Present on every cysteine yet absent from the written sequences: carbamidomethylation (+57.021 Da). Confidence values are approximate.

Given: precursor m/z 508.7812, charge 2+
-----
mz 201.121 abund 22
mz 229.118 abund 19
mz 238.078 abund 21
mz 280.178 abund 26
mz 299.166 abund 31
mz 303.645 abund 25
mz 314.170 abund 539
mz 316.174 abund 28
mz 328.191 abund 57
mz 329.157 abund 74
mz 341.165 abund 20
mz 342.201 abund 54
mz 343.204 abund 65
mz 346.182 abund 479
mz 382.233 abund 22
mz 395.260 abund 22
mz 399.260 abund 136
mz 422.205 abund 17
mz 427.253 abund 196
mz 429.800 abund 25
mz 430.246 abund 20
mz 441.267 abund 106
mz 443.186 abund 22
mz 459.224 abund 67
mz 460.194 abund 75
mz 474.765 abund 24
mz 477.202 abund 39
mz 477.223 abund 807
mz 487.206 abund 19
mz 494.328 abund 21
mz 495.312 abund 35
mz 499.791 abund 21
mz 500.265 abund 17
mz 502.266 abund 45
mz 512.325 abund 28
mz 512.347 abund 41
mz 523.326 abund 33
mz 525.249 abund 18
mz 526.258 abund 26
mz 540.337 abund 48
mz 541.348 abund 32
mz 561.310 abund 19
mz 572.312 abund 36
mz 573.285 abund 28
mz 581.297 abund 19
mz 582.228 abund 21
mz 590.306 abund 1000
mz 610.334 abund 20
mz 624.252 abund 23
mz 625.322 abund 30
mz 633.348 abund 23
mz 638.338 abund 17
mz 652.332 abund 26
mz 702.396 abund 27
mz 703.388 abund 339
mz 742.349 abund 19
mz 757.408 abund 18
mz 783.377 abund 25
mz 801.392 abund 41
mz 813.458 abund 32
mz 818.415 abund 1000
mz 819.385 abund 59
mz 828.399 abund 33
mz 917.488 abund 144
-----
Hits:
* VVDLLMGGGR, probability 99%
Mods: none
Chemical formula: C43H77N13O13S
Monoisotopic mass: 1015.5485 Da
Bond coverage: 6 of 9
Protein: Repressible alkaline phosphatase (PHO8, P11491)
Neutral mass: 1015.548 Da
Assigned peaks: y(6) = 590.306, y(8) = 818.415, y(5) = 477.223, b(3) = 314.170, y(4) = 346.182, y(7) = 703.388, b(4) = 427.253, y(9) = 917.488, a(4) = 399.260, int. VDLL = 441.267, y(5)-NH3 = 460.194, y(4)-NH3 = 329.157, int. DLL = 342.201, b(5) = 540.337, y(8)-NH3 = 801.392, y(6)-NH3 = 573.285, int. DL-CO = 201.121, int. DL = 229.118, parent-NH3++ = 500.265

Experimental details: Sample species: Saccharomyces cerevisiae. Conditions of this sample: strain: BY4741; material: isolated vacuoles; genotype: wild type; time: stationary phase. Protein cleavage by trypsin.